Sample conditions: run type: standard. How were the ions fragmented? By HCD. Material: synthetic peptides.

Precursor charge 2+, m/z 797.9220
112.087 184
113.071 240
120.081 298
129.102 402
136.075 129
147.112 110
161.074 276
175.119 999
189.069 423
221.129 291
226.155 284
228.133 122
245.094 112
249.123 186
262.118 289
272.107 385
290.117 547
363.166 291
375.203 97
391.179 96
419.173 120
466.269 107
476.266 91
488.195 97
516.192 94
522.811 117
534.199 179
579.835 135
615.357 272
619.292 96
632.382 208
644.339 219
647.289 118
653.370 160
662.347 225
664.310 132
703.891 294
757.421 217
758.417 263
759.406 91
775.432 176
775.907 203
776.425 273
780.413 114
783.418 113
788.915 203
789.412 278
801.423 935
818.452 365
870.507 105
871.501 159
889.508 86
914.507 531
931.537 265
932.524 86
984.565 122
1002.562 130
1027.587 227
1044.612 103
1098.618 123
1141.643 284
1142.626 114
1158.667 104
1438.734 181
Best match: GMTFNLIGESTIRR [99%]
Molecular formula: C68H115N21O21S
Theoretical neutral mass: 1593.8297 Da
Precursor mass error: -0.2 ppm
Matched intensity: 67%
Order taken from the database: G1-M2, G8-E9, S10-R13
Explained peaks: 175.119 = y1, 632.382 = y5, 818.452 = y7, 931.537 = y8, 466.269 = y8²⁺, 1044.612 = y9, 522.811 = y9²⁺, 1158.667 = y10, 579.835 = y10²⁺, 653.370 = y11²⁺, 703.891 = y12²⁺, 189.069 = b2, 290.117 = b3, 664.310 = b6, 615.357 = y5-NH3, 801.423 = y7-NH3, 914.507 = y8-NH3, 1027.587 = y9-NH3, 1141.643 = y10-NH3, 272.107 = b3-H2O, 419.173 = b4-H2O, 534.199 = b5-NH3, 647.289 = b6-NH3, 161.074 = a2, 262.118 = a3, 788.915 = prec-H2O²⁺, 789.412 = prec-NH3²⁺, 221.129 = internal-TF-CO, 228.133 = internal-NL, 249.123 = internal-TF, 363.166 = internal-TFN, 375.203 = internal-FNL, 112.087 = imm. R-NH3, 120.081 = imm. F